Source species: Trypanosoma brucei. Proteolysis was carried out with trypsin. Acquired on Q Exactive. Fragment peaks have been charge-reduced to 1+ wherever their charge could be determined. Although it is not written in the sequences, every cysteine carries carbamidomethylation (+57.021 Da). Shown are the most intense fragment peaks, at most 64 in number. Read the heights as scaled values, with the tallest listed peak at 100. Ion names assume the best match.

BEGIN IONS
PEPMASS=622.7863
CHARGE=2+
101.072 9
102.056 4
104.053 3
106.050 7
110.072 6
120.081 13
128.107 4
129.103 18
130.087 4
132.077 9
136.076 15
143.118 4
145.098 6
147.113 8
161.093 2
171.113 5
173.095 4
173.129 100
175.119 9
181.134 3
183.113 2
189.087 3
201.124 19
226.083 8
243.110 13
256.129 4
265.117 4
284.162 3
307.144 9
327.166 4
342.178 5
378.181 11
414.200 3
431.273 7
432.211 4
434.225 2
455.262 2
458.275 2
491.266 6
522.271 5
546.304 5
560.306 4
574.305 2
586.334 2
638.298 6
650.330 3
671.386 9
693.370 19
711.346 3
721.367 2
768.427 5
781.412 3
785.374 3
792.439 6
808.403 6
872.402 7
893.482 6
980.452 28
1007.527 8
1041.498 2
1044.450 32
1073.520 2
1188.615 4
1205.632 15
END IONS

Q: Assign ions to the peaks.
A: 147.113 is y1, 307.144 is y2, 378.181 is y3, 491.266 is y4, 638.298 is y5, 785.374 is y6, 872.402 is y7, 1044.450 is y9, 201.124 is b2, 129.103 is y1-H2O, 130.087 is y1-NH3, 574.305 is y5-CH4SO, 721.367 is y6-CH4SO, 808.403 is y7-CH4SO, 980.452 is y9-CH4SO, 183.113 is b2-H2O, 173.129 is a2, 104.053 is imm(M), 120.081 is imm(F)

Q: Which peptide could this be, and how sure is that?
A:
- TVGDSFM[+15.9949]IACK (confident)